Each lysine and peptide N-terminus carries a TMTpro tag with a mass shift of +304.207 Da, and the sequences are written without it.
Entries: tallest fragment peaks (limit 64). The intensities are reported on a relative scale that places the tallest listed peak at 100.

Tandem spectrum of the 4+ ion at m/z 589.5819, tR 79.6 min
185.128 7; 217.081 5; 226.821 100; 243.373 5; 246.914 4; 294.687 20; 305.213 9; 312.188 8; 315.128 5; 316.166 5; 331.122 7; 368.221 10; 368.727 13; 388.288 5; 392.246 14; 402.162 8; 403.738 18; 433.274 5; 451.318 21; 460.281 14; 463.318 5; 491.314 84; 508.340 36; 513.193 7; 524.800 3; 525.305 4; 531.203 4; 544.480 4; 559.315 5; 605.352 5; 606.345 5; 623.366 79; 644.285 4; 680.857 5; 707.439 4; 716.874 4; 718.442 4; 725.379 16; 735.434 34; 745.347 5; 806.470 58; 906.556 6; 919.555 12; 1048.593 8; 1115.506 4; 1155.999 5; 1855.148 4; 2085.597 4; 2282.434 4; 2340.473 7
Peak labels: 451.318 = y1, 508.340 = y2, 623.366 = y3, 312.188 = y3++, 368.727 = y4++, 906.556 = y6, 392.246 = b1, 491.314 = b2, 735.434 = b4, 806.470 = b5, 919.555 = b6, 1048.593 = b7, 605.352 = y3-H2O, 606.345 = y3-NH3, 718.442 = y4-H2O, 463.318 = a2, 707.439 = a4, 185.128 = int(AL), 217.081 = int(ES), 315.128 = int(ENA), 316.166 = int(PFA), 331.122 = int(SEN), 402.162 = int(SENA), 305.213 = tag ion
Best match: SVPFALESENAVALN[Deamidated]GK, probability 99%
Chemical formula: C93[13C]14H173N21[15N]4O33; Matched intensity: 62%; Backbone bonds with an ion: 11 of 16; Protein match: Cell wall surface anchor family protein (Bd2872, Q6MJA9); Species: Bdellovibrio bacteriovorus; Neutral mass: 2354.298 Da; Stretches of unproven order: P3-F4, S8-A11, V12-A13

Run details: The digesting enzyme was trypsin. Instrument used: Orbitrap Fusion Lumos.